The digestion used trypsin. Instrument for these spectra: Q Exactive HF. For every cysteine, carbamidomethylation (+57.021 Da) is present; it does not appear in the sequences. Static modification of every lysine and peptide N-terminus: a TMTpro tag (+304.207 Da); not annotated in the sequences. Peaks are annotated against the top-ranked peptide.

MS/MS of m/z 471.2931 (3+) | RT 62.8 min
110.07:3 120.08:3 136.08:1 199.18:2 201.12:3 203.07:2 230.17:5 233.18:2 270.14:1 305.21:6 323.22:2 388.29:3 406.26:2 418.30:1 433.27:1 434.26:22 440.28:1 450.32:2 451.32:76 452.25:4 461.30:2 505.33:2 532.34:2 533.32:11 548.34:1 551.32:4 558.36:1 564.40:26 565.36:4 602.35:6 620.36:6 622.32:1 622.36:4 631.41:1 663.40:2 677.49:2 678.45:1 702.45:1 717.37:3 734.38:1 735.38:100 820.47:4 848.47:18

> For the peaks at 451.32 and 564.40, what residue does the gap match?
With a residue mass of 113.08, leucine or isoleucine (L/I) matches the gap of 113.08.

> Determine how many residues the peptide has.
The peptide has 7 residues.

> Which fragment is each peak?
203.07 (int. SD) | 305.21 (cleaved tag) | 406.26 (a(1)) | 434.26 (b(1)) | 451.32 (y(1)) | 505.33 (a(2)) | 533.32 (b(2)) | 564.40 (y(2)) | 602.35 (b(3)-H2O) | 620.36 (b(3)) | 677.49 (y(3)) | 717.37 (b(4)-H2O) | 735.38 (b(4)) | 820.47 (a(5)) | 848.47 (b(5))

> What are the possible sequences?
1. EVSDLIK: confident

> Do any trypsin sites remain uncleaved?
Count: 0.